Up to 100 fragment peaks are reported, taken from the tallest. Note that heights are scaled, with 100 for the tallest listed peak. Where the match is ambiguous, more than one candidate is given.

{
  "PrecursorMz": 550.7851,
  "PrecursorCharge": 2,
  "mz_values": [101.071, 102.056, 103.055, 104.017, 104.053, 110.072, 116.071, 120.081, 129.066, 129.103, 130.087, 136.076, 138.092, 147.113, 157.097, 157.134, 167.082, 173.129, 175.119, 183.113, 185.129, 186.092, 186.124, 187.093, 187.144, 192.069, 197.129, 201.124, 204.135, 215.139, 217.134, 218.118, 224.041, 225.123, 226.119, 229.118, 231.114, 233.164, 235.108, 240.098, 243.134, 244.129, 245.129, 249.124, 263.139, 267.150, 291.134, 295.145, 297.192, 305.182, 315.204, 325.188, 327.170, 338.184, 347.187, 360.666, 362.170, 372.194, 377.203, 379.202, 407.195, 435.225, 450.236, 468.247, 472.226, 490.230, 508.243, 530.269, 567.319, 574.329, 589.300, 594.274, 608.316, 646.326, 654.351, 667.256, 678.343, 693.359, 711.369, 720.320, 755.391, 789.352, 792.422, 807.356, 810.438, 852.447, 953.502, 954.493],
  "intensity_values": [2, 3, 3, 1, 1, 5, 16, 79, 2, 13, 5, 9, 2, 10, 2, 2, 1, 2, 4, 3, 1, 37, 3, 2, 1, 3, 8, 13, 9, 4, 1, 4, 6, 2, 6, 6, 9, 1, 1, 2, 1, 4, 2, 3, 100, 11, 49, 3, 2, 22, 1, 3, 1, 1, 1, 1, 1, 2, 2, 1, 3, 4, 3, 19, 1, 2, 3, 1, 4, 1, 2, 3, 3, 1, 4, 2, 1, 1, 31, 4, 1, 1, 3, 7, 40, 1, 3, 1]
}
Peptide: FE(+14.02)VGSVYTGK, probability 90%
Mods: methylation on E2
Molecular formula: C51H77N11O16
Share of listed intensity explained: 67%
Cleavages seen: 9 of 9
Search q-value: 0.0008
Source protein: General stress protein 13 (yugI, P80870)
Organism: Bacillus subtilis
Observed mass: 1099.556 Da
Order taken from the database: none
Fragment annotation: 120.081 [imm. F], 129.103 [y1-H2O], 130.087 [y1-NH3], 136.076 [imm. Y], 147.113 [y1], 157.097 [int(VG)], 186.124 [y2-H2O], 204.135 [y2], 215.139 [int(E(+14.02)V-CO)], 225.123 [int(E(+14.02)V-H2O)], 226.119 [int(VGS-H2O)], 243.134 [int(E(+14.02)V)], 244.129 [int(VGS)], 263.139 [a2], 291.134 [b2], 305.182 [y3], 347.187 [y7-H2O^2], 372.194 [b3-H2O], 407.195 [int(GSVY)], 450.236 [y4-H2O], 468.247 [y4], 567.319 [y5], 654.351 [y6], 693.359 [y7-H2O], 711.369 [y7], 792.422 [y8-H2O], 810.438 [y8], 953.502 [y9]

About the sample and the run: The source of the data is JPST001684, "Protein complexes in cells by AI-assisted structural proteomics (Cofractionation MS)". The sample analysed here came from Bacillus subtilis subsp. subtilis str. 168. Recorded for this sample: strain: 168. Digestion enzyme: trypsin. Instrument = Q Exactive.